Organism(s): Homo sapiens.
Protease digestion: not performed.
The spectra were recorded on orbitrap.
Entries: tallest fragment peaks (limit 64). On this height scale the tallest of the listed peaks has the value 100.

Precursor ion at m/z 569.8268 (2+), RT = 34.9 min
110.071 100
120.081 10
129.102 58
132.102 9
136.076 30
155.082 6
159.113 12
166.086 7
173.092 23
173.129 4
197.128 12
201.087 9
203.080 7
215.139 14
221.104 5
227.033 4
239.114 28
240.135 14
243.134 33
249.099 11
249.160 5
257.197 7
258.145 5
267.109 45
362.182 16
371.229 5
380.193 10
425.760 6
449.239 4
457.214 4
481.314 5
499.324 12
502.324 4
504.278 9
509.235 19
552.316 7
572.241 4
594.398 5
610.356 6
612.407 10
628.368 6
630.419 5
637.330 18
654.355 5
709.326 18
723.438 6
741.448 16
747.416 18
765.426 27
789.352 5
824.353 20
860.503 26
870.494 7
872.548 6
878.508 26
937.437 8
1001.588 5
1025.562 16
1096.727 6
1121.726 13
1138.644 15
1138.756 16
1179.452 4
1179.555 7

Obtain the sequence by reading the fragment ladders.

The precursor has m/z 569.8268 and charge 2+, which gives a neutral mass of 1137.639 Da.

The y series is read from the C-terminus and starts from water plus a proton (19.018):
y1 132.102: +113.084 = L/I
y? 502.324: +370.222 = a gap (residues unknown)
y? 630.419: +128.095 = K
y? 872.548: +242.129 = a gap that fits E + L/I, or K + N (order open)
y? 1001.588: +129.040 = E
The gap from the last y ion to the whole peptide (MH+) is 137.06, which corresponds to H

b-ion series, N-terminus onward, starting at 1.007 (a proton):
b2 267.109: +266.102 = a gap that fits E + H (order open)
b3 380.193: +113.084 = L/I
b4 509.235: +129.042 = E
b5 637.330: +128.095 = K
b6 765.426: +128.096 = K
b7 878.508: +113.082 = L/I
Subtracting water and the last b ion from MH+: 242.13 = a gap that fits E + L/I, or K + N (order open)

From b 878.508, y 132.102 and the neutral mass: 129.04 = E

The match is the peptide HELEKKIEL. Its calculated mass is 1137.639 Da. The ladders do not distinguish L from I.

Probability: 99%
Explained peaks: y1 132.102, y4 502.324, y5 630.419, y7 872.548, y8 1001.588, b2 267.109, b3 380.193, b4 509.235, b5 637.330, b6 765.426, b7 878.508, b8 2+ 504.278, y2-H2O 243.134, y5-H2O 612.407, y6-H2O 741.448, y6-H2O 2+ 371.229, b2-H2O 249.099, b3-H2O 362.182, b6-H2O 747.416, b7-H2O 860.503, a2 239.114, prec 1138.644, internal EK-H2O 240.135, internal KK 257.197, internal EK 258.145, internal LEKK 499.324, immonium H 110.071